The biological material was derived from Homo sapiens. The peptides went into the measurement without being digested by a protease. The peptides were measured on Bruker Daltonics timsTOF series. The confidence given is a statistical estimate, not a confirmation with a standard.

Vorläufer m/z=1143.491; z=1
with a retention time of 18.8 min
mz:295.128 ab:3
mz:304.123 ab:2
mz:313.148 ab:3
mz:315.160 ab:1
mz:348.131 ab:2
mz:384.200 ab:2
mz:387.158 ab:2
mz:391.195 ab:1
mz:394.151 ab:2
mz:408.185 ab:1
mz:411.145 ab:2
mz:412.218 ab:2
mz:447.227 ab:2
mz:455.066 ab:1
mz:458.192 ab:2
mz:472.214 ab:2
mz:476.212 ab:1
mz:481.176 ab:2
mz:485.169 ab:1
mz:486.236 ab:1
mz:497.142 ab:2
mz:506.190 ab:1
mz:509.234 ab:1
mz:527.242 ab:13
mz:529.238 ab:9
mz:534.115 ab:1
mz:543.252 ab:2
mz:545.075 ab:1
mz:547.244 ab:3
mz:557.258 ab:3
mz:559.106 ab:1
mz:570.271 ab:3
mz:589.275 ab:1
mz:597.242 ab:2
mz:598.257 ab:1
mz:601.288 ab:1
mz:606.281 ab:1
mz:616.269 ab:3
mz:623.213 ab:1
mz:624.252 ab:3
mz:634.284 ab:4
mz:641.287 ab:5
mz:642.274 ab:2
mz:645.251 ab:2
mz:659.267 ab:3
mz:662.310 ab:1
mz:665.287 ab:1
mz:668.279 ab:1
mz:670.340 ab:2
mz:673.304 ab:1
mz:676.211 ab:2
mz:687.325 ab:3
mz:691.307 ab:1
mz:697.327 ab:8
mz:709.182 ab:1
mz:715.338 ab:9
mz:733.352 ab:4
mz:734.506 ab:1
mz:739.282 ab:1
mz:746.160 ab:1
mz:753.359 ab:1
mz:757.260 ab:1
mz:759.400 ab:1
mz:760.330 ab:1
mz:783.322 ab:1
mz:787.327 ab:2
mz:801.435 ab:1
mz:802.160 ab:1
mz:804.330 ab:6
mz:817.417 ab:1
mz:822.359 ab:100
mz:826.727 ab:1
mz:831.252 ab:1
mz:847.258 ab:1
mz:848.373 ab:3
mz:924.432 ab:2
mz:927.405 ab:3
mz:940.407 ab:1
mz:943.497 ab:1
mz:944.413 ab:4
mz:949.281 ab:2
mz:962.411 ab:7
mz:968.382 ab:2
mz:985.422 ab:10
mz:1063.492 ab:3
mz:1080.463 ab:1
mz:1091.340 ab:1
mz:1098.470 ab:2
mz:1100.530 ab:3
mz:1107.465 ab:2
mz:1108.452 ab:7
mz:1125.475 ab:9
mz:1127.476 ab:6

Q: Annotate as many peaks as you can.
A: y3 (411.145), y5 (597.242), y6 (668.279), y8 (822.359), y9 (985.422), b5 (476.212), b6 (547.244), b7 (634.284), b8 (733.352), b9 (848.373), b10 (962.411), y8-H2O (804.330), y9-NH3 (968.382), b5-H2O (458.192), b6-H2O (529.238), b7-H2O (616.269), b8-H2O (715.338), b10-H2O (944.413), a7 (606.281), parent-H2O (1125.475), int. PGAS (313.148), int. GASV (315.160), int. PGASV (412.218), int. PGASVD (527.242)

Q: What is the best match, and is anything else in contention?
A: ASYPGASVDNY (99%)

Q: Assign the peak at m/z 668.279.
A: Identity of m/z 668.279: y6 - the last 6 residues (ASVDNY), charge 1+.

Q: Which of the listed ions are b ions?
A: b5, b6, b7, b8, b9 and b10.

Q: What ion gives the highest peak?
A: m/z: 822.359 | Ion: y8 | Description: the last 8 residues (PGASVDNY), charge 1+